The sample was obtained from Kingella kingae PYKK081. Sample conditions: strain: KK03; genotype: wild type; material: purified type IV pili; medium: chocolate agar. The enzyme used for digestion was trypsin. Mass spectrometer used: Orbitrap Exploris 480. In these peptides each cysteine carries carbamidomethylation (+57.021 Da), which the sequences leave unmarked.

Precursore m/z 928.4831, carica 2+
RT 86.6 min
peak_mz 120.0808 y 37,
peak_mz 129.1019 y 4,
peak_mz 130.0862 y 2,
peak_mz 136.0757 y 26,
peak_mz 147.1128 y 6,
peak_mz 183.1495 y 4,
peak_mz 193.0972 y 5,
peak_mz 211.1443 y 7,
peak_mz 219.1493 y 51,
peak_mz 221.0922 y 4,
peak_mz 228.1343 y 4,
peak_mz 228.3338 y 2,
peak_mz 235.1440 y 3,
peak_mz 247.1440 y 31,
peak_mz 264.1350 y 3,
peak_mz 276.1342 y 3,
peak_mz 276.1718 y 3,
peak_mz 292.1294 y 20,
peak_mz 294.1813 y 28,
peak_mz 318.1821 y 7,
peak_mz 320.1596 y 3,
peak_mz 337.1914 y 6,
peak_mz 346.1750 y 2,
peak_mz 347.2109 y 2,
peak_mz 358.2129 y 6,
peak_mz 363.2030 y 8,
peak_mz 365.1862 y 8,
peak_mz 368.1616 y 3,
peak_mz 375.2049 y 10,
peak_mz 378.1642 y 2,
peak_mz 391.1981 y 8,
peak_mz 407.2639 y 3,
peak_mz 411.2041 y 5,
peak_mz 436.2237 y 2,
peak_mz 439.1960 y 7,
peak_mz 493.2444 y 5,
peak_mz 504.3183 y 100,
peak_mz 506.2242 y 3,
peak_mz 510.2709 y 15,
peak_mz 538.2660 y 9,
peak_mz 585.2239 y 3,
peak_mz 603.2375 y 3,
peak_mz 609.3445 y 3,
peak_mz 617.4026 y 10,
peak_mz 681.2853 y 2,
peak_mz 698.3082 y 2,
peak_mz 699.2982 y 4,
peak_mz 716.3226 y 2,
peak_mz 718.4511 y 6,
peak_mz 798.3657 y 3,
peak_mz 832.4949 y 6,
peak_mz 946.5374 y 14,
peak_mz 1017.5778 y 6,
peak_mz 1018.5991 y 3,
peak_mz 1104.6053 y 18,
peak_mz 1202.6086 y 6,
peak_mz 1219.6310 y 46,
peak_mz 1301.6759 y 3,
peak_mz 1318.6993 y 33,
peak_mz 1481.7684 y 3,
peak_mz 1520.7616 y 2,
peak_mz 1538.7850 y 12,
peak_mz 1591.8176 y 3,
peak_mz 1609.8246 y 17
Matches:
  FVAGYVDSANNTLPIFK, probability 0.99
Formula: C87H130N20O25
Error: +0.0 ppm
Cleavages seen: 15 of 16
Protein: PilC2 (pilC2, B6SE68)
Location: 1244-1260
Species: Kingella kingae
Residues the ladder does not order: F1-V2
Annotation:
  120.0808 Imm-F
  129.1019 y1-H2O
  130.0862 y1-NH3
  136.0757 Imm-Y
  147.1128 y1
  183.1495 int(LP-CO)
  193.0972 int(GY-CO)
  211.1443 int(LP)
  219.1493 a2
  221.0922 int(GY)
  228.1343 int(VAG)
  247.1440 b2
  276.1718 y2-H2O
  292.1294 int(AGY)
  294.1813 y2
  318.1821 b3
  320.1596 int(GYV)
  347.2109 a4
  358.2129 int(PIF)
  375.2049 b4
  378.1642 int(YVD)
  391.1981 int(VAGY)
  407.2639 y3
  504.3183 y4
  510.2709 a5
  538.2660 b5
  617.4026 y5
  718.4511 y6
  832.4949 y7
  946.5374 y8
  1017.5778 y9
  1104.6053 y10
  1202.6086 y11-NH3
  1219.6310 y11
  1301.6759 y12-NH3
  1318.6993 y12
  1481.7684 y13
  1520.7616 y14-H2O
  1538.7850 y14
  1591.8176 y15-H2O
  1609.8246 y15